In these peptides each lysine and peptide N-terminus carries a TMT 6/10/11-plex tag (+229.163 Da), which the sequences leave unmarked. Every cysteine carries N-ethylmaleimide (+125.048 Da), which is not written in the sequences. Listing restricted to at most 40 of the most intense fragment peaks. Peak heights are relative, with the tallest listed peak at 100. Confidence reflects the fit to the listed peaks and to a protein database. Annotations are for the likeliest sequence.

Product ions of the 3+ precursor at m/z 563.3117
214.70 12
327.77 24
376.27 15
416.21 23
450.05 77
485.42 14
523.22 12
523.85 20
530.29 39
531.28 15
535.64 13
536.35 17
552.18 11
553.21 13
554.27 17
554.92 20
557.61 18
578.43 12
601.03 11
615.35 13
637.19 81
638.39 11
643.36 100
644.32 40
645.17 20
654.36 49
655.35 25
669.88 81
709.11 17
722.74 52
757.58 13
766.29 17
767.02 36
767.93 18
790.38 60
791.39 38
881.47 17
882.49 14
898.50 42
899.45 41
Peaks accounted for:
214.70: y3^2+ +RPR
654.36: y5 +PE
327.77: y5^2+
898.50: y7 +PF
450.05: y7^2+
523.22: y8^2+ +F
637.19: y10^2+ +NI
416.21: b2 +AD
530.29: b3 +N
643.36: b4 +I
790.38: b5 +F
709.11: b10^2+
757.58: b11^2+ +P
881.47: y7-17
615.35: a4
531.28: b3 isotope
644.32: b4 isotope
655.35: y5 isotope
791.39: b5 isotope
Proposed peptide: ADNIFPFPERPR
How sure: 0.99
Next best: nothing close
Calculated monoisotopic mass: 1686.9045 Da | Mass error: +5.2 ppm | Protein: Cytoplasmic polyadenylation element-binding protein 4 (Cpeb4, Q7TN98) | Location: 368-379 | Taxon: Mus musculus | Residues whose order the peaks leave open: A1-D2, P6-F7, P8-E9

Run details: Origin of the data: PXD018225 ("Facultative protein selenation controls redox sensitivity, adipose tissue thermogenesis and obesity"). Species sampled: Mus musculus. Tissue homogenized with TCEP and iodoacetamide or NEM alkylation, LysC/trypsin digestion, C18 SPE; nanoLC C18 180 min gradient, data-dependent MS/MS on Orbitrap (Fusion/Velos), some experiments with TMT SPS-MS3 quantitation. Proteins were cut into peptides with trypsin. The instrument was LTQ Orbitrap Velos, and the fragmentation method was CID. The fragment scans are low resolution (about ±0.5 m/z).